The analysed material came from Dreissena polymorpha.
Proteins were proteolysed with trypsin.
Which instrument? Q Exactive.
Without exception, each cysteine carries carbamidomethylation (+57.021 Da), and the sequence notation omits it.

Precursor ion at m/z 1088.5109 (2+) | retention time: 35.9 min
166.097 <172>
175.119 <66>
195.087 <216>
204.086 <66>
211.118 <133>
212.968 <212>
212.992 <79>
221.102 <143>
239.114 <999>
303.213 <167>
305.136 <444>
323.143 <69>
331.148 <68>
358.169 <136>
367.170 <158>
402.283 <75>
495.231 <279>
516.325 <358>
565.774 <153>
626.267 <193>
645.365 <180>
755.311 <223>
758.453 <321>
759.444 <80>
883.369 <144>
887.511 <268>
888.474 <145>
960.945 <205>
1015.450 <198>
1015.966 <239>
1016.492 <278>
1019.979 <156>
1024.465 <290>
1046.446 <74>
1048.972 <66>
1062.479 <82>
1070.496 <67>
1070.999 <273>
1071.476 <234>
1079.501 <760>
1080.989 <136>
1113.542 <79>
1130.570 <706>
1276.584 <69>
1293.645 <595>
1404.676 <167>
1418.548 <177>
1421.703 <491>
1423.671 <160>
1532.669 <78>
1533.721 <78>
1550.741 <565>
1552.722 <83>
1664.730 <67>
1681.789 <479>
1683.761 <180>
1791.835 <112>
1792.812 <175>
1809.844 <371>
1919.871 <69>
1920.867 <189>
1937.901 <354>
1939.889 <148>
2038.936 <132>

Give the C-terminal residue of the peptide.
That is lysine (K).

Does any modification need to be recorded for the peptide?
The answer is no.

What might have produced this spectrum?
HTQQMEQYNEELENVRK
Probability: 99%
Next best: nothing close

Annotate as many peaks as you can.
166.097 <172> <?>
175.119 <66> <?>
195.087 <216> <?>
204.086 <66> <?>
211.118 <133> <a2>
212.968 <212> <?>
212.992 <79> <?>
221.102 <143> <b2-H2O>
239.114 <999> <b2>
303.213 <167> <y2>
305.136 <444> <?>
323.143 <69> <?>
331.148 <68> <?>
358.169 <136> <int(TQQ)>
367.170 <158> <b3>
402.283 <75> <y3>
495.231 <279> <b4>
516.325 <358> <y4>
565.774 <153> <?>
626.267 <193> <b5>
645.365 <180> <y5>
755.311 <223> <b6>
758.453 <321> <y6>
759.444 <80> <?>
883.369 <144> <b7>
887.511 <268> <?>
888.474 <145> <?>
960.945 <205> <y15-NH3++>
1015.450 <198> <b16++>
1015.966 <239> <?>
1016.492 <278> <?>
1019.979 <156> <y16++>
1024.465 <290> <?>
1046.446 <74> <b8>
1048.972 <66> <?>
1062.479 <82> <?>
1070.496 <67> <?>
1070.999 <273> <?>
1071.476 <234> <?>
1079.501 <760> <precursor-H2O++>
1080.989 <136> <?>
1113.542 <79> <y9-NH3>
1130.570 <706> <y9>
1276.584 <69> <?>
1293.645 <595> <y10>
1404.676 <167> <y11-NH3>
1418.548 <177> <b11>
1421.703 <491> <y11>
1423.671 <160> <?>
1532.669 <78> <?>
1533.721 <78> <y12-NH3>
1550.741 <565> <y12>
1552.722 <83> <?>
1664.730 <67> <y13-NH3>
1681.789 <479> <y13>
1683.761 <180> <?>
1791.835 <112> <y14-H2O>
1792.812 <175> <y14-NH3>
1809.844 <371> <y14>
1919.871 <69> <y15-H2O>
1920.867 <189> <y15-NH3>
1937.901 <354> <y15>
1939.889 <148> <?>
2038.936 <132> <y16>

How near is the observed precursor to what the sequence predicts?
The expected m/z is 1088.5080, making the error +2.6 ppm.